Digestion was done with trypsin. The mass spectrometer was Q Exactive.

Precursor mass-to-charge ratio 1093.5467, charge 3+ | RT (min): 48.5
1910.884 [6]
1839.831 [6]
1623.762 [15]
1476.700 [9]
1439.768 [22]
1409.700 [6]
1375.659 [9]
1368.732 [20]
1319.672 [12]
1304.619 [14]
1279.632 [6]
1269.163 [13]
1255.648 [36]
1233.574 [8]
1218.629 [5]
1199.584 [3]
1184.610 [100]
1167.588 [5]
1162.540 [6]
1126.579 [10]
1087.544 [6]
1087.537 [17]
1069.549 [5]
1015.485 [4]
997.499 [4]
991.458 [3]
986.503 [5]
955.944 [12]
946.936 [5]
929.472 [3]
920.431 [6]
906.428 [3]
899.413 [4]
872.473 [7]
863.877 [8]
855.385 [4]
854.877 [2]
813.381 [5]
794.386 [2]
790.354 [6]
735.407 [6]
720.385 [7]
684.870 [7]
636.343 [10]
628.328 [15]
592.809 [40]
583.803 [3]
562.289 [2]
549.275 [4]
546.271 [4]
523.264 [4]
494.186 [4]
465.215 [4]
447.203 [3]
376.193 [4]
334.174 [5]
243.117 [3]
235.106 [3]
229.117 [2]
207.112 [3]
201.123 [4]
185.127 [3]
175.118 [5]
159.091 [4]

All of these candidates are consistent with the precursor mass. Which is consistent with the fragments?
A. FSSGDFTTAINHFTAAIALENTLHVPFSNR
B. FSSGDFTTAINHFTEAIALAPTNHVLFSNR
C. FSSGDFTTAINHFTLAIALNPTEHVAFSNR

Answer: B

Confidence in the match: almost certain
Assigned peaks: 175.118 -> y1; 185.127 -> int AI; 207.112 -> a2; 235.106 -> b2; 376.193 -> y3; 494.186 -> b5; 523.264 -> y4; 549.275 -> int PTNHV; 583.803 -> y10-H2O^2; 592.809 -> y10^2; 628.328 -> y11^2; 636.343 -> y5; 684.870 -> y12^2; 720.385 -> y13^2; 735.407 -> y6; 854.877 -> b16-H2O^2; 855.385 -> b16-H2O^2 M+1; 863.877 -> b16^2; 872.473 -> y7; 920.431 -> b17^2; 946.936 -> b18-H2O^2; 955.944 -> b18^2; 986.503 -> y8; 1069.549 -> y19^2; 1087.537 -> b21-H2O^2; 1087.544 -> y9; 1126.579 -> y20^2; 1167.588 -> y10-NH3; 1184.610 -> y10; 1218.629 -> y22^2; 1255.648 -> y11; 1269.163 -> y23^2; 1319.672 -> y24^2; 1368.732 -> y12; 1439.768 -> y13; 1839.831 -> b17; 1910.884 -> b18